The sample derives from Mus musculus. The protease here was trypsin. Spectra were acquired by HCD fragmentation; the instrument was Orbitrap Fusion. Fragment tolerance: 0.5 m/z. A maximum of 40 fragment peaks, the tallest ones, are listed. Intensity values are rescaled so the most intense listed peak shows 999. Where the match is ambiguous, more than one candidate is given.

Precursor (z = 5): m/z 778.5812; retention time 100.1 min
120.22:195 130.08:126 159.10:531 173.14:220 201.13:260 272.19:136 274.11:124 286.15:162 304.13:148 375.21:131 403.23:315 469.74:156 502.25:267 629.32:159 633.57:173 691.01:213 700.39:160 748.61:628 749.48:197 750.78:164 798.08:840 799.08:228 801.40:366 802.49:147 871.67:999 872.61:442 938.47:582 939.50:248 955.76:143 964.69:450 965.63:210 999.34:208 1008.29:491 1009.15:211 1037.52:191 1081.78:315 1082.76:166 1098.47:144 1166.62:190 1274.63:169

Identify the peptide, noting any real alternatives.
VTCVVVDISKDDPEVQFSWFVDDVEVHTAQTQPR [very high, 99%]

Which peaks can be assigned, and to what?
{"y15 2+": 871.67, "y14 2+": 798.08, "y13 2+": 748.61, "y8": 938.47, "W immonium": 159.10, "y17 2+": 1008.29, "y16 2+": 964.69, "y7": 801.40, "b4": 403.23, "y18 2+": 1081.78, "b5": 502.25, "b2": 201.13, "y8 iso1": 939.50, "a2": 173.14, "y12 2+": 691.01, "F immonium": 120.22, "y9": 1037.52, "y10": 1166.62, "y11 2+": 633.57, "b12": 1274.63, "b14 2+": 750.78, "b3-H2O": 286.15, "y6": 700.39, "y5": 629.32, "y8 2+": 469.74, "b3": 304.13, "y7 iso1": 802.49, "y2": 272.19, "a4": 375.21}

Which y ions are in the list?
y2, y5, y6, y7, y8, y9, y10, y11, y12, y13, y14, y15, y16, y17 and y18.

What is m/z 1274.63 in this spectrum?
Identity of m/z 1274.63: b12 - the first 12 residues (VTCVVVDISKDD), charge 1+.

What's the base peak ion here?
m/z 871.67 is due to y15 2+, that is, the last 15 residues (FVDDVEVHTAQTQPR), charge 2+.